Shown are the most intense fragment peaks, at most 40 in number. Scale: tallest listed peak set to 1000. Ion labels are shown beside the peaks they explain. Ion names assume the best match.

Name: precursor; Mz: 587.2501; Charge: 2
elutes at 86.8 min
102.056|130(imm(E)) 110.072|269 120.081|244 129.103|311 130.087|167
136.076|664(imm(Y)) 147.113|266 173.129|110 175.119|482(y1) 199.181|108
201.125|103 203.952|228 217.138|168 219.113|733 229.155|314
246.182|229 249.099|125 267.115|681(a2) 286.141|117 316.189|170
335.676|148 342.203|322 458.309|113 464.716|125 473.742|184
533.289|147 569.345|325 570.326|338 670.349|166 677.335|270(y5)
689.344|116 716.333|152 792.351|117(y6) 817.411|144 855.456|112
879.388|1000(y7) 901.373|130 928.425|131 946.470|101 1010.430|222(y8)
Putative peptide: YMSDEMLER (99%)
Modifications: none; Calculated monoisotopic mass: 1172.4842 Da; Precursor error: +1.2 ppm; Share of listed intensity explained: 36%

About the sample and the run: The sample is from Homo sapiens. The sample: run type: pooled QC; method: Q Exactive HF-X, label-free data-dependent acquisition, unfractionated. The protein sample was treated with trypsin for digestion. For these spectra the fragmentation method was HCD.